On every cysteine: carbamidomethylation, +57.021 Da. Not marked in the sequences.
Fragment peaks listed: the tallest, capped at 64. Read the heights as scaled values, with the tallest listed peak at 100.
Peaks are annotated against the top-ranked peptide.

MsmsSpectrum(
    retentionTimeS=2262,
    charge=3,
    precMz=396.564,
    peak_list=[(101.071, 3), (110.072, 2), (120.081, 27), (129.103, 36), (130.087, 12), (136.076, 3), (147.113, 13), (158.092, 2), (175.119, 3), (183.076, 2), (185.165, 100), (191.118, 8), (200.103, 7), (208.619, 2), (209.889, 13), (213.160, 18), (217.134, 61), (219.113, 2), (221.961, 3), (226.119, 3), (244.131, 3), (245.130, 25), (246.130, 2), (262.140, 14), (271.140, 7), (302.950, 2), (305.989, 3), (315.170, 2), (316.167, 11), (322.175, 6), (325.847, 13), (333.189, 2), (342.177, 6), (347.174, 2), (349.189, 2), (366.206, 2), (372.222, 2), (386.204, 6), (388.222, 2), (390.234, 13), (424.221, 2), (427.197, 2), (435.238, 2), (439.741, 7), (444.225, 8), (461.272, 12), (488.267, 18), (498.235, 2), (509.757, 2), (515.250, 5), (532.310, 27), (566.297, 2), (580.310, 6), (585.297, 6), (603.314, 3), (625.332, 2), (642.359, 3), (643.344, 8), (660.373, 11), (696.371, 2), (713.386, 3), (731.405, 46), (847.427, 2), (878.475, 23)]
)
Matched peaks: 147.113 = y1 +K, 262.140 = y2 +D, 390.234 = y3 +K, 461.272 = y4 +A, 532.310 = y5 +A, 660.373 = y6 +Q, 731.405 = y7 +A, 366.206 = y7^2, 878.475 = y8 +F, 439.741 = y8^2, 488.267 = y9^2 +P, 325.847 = y9^3, 213.160 = b2 +LV, 129.103 = y1-18, 130.087 = y1-17, 244.131 = y2-18, 372.222 = y3-18, 642.359 = y6-18, 643.344 = y6-17, 322.175 = y6-17^2, 185.165 = a2, 191.118 = int FA-28, 200.103 = int AQ, 217.134 = int PF-28, 219.113 = int FA, 245.130 = int PF, 271.140 = int AQA, 316.167 = int PFA, 342.177 = int AQAA, 347.174 = int FAQ, 386.204 = int AAKD, 444.225 = int PFAQ, 101.071 = Imm-Q, 120.081 = Imm-F
Ranking:
- LVPFAQAAKDK (confidence 99%)
Elemental formula: C55H90N14O15; Theoretical neutral mass: 1186.6710 Da; Explained intensity: 87%; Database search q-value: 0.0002; Protein: Aminotransferase (aspB, Q18BK6); Location: 18-28; Species: Clostridioides difficile; Observed mass: 1186.670 Da; Order not fixed by the main ion series: L1-V2

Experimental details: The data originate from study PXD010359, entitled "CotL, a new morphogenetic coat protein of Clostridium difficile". Species of origin: Clostridioides difficile 630. Digest: trypsin. Recorded with HCD fragmentation (instrument: Q Exactive HF).